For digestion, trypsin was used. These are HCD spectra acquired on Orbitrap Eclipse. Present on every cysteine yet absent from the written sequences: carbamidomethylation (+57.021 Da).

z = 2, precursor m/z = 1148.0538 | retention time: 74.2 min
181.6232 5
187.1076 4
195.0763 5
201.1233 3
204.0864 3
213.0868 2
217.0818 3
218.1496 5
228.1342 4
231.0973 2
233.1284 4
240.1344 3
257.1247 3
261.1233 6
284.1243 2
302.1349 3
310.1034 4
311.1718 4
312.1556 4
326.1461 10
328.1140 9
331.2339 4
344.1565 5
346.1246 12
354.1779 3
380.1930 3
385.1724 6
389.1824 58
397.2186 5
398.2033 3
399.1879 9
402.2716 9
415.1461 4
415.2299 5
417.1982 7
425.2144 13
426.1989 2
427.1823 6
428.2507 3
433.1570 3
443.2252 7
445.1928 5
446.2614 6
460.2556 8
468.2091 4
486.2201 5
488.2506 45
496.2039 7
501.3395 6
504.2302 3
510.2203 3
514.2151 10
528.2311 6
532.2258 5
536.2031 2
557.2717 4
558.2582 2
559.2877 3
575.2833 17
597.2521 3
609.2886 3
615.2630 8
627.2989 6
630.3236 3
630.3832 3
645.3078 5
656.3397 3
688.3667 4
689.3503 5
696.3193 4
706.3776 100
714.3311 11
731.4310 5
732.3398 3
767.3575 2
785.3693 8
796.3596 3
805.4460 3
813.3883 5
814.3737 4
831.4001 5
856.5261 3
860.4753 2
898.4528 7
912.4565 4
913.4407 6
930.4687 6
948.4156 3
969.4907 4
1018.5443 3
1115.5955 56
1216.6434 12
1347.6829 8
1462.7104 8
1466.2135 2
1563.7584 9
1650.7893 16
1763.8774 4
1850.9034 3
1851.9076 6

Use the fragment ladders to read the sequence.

For the precursor at m/z 1148.0538 in charge state 2+, the neutral mass is 2294.093 Da.

From a start of water plus a proton (19.018), the y ions read from the C-terminal end:
y2 218.1496: +199.1318 = a gap (could be A + K, in either order)
y3 331.2339: +113.0843 = L/I
y4 402.2716: +71.0377 = A
y5 501.3395: +99.0679 = V
y6 630.3832: +129.0437 = E
y7 731.4310: +101.0478 = T
y8 860.4753: +129.0443 = E
y10 1018.5443: +158.0690 = a gap (could be A + S, or G + T, in either order)
y11 1115.5955: +97.0512 = P
y12 1216.6434: +101.0479 = T
y13 1347.6829: +131.0395 = M
y14 1462.7104: +115.0275 = D
y15 1563.7584: +101.0480 = T
y16 1650.7893: +87.0309 = S
y17 1763.8774: +113.0881 = L/I
y18 1850.9034: +87.0260 = S
Taking the last y ion from MH+ leaves 444.20 = unidentified residues

b series, N-terminal residue first, counted from a proton (1.007):
b2 231.0973: +230.0900 = a gap (could be E + T, or M + V, in either order)
b3 346.1246: +115.0273 = D
b4 445.1928: +99.0682 = V
b5 532.2258: +87.0330 = S
b6 645.3078: +113.0820 = L/I
b7 732.3398: +87.0320 = S
b9 948.4156: +216.0758 = a gap (could be D + T, or E + S, in either order)

What the steps support is <230.0900>DVSLSTDMTP<158.0690>ETEVAL<199.1318>; they leave the rest open. Leu and Ile weigh the same, so both are written L.

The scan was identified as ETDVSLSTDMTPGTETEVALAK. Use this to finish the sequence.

Gap 230.0900 -> ET (230.090)
Gap 158.0690 -> GT (158.069)
Gap 199.1318 -> AK (199.132)
The peptide's calculated mass is 2294.084 Da.

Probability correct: 99%
Identified fragments: 218.1496 y2; 331.2339 y3; 402.2716 y4; 501.3395 y5; 630.3832 y6; 731.4310 y7; 860.4753 y8; 1018.5443 y10; 1115.5955 y11; 1216.6434 y12; 1347.6829 y13; 1462.7104 y14; 1563.7584 y15; 1650.7893 y16; 1763.8774 y17; 1850.9034 y18; 231.0973 b2; 346.1246 b3; 445.1928 b4; 532.2258 b5; 645.3078 b6; 732.3398 b7; 948.4156 b9; 201.1233 y2-NH3; 213.0868 b2-H2O; 328.1140 b3-H2O; 427.1823 b4-H2O; 514.2151 b5-H2O; 627.2989 b6-H2O; 714.3311 b7-H2O; 417.1982 a4; 504.2302 a5; 284.1243 internal-DVS-H2O; 302.1349 internal-DVS; 385.1724 internal-PGTE; 486.2201 internal-PGTET; 615.2630 internal-PGTETE; 1851.9076 y18 M+1